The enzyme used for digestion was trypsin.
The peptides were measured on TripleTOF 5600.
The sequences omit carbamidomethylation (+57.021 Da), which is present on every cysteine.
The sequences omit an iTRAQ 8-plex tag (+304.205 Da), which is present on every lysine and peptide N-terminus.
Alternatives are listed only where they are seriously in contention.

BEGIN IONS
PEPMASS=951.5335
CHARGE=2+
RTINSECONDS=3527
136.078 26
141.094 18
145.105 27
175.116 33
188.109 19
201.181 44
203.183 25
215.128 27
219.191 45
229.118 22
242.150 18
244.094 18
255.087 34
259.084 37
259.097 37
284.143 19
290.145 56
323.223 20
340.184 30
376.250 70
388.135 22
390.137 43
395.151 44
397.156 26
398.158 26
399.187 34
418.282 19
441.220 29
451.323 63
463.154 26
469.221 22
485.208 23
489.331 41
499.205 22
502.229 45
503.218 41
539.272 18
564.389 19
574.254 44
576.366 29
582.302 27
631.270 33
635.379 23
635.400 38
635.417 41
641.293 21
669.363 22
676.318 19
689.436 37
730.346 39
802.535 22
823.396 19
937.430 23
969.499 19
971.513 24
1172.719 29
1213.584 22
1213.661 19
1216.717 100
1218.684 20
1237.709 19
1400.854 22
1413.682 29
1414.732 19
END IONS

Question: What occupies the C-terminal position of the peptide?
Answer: R = arginine.

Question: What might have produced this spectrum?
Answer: ALSILEQLVEPDDR (99%)

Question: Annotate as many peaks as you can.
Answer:
* 175.116 = y1
* 290.145 = y2
* 502.229 = y4
* 631.270 = y5
* 730.346 = y6
* 1213.584 = y10
* 376.250 = b1
* 489.331 = b2
* 576.366 = b3
* 689.436 = b4
* 802.535 = b5
* 1172.719 = b8
* 1400.854 = b10
* 485.208 = y4-NH3

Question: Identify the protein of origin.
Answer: Tetratricopeptide SHNi-TPR domain-containing protein (Ahy_B05g079494, A0A444Z9Z3), residues 314 to 327; the same sequence is also encoded elsewhere (other genes: 1).

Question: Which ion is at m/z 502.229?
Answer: At m/z 502.229: y4, corresponding to the last 4 residues (PDDR), charge 1+.

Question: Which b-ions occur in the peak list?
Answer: b1, b2, b3, b4, b5, b8 and b10.